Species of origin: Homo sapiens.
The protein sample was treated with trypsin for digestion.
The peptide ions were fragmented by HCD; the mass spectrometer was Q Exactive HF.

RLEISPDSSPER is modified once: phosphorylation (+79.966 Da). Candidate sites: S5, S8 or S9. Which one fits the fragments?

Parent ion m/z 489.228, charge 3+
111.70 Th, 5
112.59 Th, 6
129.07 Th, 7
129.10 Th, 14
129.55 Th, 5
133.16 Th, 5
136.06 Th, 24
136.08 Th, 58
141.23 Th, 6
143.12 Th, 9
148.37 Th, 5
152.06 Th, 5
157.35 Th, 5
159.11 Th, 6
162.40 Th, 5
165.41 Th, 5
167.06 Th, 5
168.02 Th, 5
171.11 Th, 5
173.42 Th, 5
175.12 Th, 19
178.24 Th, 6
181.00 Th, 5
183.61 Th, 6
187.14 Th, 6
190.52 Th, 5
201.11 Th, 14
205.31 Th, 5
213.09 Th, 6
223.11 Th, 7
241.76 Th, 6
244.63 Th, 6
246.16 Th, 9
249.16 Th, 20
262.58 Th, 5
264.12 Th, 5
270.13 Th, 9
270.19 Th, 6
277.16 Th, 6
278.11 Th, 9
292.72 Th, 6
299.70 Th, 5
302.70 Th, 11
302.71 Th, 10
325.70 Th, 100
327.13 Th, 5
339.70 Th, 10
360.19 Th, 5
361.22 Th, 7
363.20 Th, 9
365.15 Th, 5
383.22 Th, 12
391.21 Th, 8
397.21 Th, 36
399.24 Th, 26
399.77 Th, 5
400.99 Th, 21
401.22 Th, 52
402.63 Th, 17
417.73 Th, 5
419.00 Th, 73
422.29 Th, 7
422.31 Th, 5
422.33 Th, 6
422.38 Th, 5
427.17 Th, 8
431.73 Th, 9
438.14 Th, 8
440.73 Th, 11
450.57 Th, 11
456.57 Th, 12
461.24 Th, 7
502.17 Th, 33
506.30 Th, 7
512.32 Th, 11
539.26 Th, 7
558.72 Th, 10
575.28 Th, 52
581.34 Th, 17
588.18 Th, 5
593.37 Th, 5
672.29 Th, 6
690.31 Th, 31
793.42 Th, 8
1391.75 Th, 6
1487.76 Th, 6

The modification sits at S5, so the peptide is RLEIS[Phospho]PDSSPER. On the basis of y5 at 575.28 and y6 at 690.31, the site that fits is S5, not S8. Ion(s) y4^2 at 244.63, y5 at 575.28 and y6 at 690.31: match for S5, no match for S9.

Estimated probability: 99%
Ions assigned: 175.12 (y1), 201.11 (y3^2), 244.63 (y4^2), 270.19 (b2), 339.70 (b6-H3PO4^2), 397.21 (b7-H3PO4^2), 399.24 (b3), 401.22 (y3), 440.73 (b8-H3PO4^2), 456.57 (precursor-H3PO4^3), 512.32 (b4), 575.28 (y5), 581.34 (b5-H3PO4), 672.29 (y6-H2O), 690.31 (y6), 793.42 (b7-H3PO4)